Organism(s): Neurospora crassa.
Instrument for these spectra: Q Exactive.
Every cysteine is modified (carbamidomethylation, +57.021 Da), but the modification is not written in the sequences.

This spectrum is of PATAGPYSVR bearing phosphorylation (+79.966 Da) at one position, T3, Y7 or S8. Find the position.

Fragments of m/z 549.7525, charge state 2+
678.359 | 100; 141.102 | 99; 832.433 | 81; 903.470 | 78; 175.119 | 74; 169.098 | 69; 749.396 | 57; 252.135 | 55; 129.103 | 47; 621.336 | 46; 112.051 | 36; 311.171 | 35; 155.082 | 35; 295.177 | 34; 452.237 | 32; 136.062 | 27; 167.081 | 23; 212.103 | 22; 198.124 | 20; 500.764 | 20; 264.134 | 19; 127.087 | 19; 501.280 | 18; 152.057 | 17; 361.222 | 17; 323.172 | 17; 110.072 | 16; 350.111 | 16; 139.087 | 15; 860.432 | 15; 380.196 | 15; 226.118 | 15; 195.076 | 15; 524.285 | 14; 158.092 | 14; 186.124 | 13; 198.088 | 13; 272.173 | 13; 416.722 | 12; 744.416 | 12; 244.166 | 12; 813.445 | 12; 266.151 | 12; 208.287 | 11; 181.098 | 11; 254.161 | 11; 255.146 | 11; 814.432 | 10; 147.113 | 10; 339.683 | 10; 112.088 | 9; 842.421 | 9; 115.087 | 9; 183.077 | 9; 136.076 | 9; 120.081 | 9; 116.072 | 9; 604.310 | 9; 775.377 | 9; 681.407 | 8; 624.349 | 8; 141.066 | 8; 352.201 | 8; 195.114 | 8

T3 is the site: PAT[Phospho]AGPYSVR. For y5 at 621.336, y6 at 678.359 and y7 at 749.396, T3 gives a match and placement on Y7 gives none. Evidence: y5 at 621.336, y6 at 678.359 and y7 at 749.396. Fits T3. Does not fit S8.

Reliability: 99%
Fragment matches:
mz,ion
112.088,Imm-R-NH3
127.087,int(GP-CO)
136.076,Imm-Y
141.102,a2
155.082,int(GP)
158.092,y1-NH3
169.098,b2
175.119,y1
226.118,int(AGP)
252.135,b3-H3PO4
311.171,y5²⁺
323.172,b4-H3PO4
339.683,y6²⁺
350.111,b3
361.222,y3
380.196,b5-H3PO4
416.722,y8-H3PO4²⁺
452.237,y9-H3PO4²⁺
500.764,precursor-H3PO4²⁺
524.285,y4
604.310,y5-NH3
621.336,y5
678.359,y6
749.396,y7
832.433,y8-H3PO4
903.470,y9-H3PO4